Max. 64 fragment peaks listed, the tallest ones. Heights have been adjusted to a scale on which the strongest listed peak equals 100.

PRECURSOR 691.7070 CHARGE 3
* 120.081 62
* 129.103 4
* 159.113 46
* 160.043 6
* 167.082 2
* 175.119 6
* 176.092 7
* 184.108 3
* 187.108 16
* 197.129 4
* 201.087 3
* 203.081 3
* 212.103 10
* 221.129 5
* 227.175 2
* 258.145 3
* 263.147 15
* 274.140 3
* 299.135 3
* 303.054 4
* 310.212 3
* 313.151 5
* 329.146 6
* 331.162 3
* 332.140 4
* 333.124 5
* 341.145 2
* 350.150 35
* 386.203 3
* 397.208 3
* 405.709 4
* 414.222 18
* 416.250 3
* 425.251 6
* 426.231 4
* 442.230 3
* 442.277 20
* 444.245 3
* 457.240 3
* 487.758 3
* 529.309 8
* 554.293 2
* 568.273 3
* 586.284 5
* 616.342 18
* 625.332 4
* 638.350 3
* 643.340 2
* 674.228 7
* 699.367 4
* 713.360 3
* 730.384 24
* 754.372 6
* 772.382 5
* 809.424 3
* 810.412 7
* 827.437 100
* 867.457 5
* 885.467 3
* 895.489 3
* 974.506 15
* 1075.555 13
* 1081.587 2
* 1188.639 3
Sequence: SVSGIQAELLTFPNSSPGLR - 99%
Molecular formula: C91H149N25O30; Error: +4.3 ppm; Backbone bonds with an ion: 15 of 19; Organism: Homo sapiens; Precursor neutral mass: 2072.099 Da; Order not shown by the fragments: S1-V2, Q6-A7, P17-L19
Ion assignments: 120.08 [imm F] | 159.11 [a2] | 175.12 [y1] | 184.11 [internal-PN-CO] | 187.11 [b2] | 201.09 [internal-AE] | 212.10 [internal-PN] | 227.18 [internal-LL] | 258.15 [internal-SGI] | 274.14 [b3] | 299.14 [internal-PNS] | 313.15 [b4-H2O] | 329.15 [internal-QAE] | 331.16 [b4] | 386.20 [internal-SGIQ] | 405.71 [y8-NH3++] | 414.22 [y8++] | 416.25 [a5] | 425.25 [y4-NH3] | 426.23 [b5-H2O] | 442.23 [internal-IQAE] | 442.28 [y4] | 444.25 [b5] | 487.76 [y9++] | 529.31 [y5] | 554.29 [b6-H2O] | 616.34 [y6] | 625.33 [b7-H2O] | 643.34 [b7] | 713.36 [y7-NH3] | 730.38 [y7] | 754.37 [b8-H2O] | 772.38 [b8] | 809.42 [y8-H2O] | 810.41 [y8-NH3] | 827.44 [y8] | 867.46 [b9-H2O] | 885.47 [b9] | 974.51 [y9] | 1075.56 [y10] | 1081.59 [b11-H2O] | 1188.64 [y11]

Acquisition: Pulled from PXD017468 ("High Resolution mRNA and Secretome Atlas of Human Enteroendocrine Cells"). The sample material stems from Homo sapiens. Sample conditions: material: organoid conditioned medium; treatment: forskolin; dose: 10 µM; time: 24 h secretion after 5 days differentiation; extract: 10 kDa filtrate, endogenous peptides. Cleavage enzyme: trypsin. Mass spectrometer Q Exactive HF, fragmentation HCD.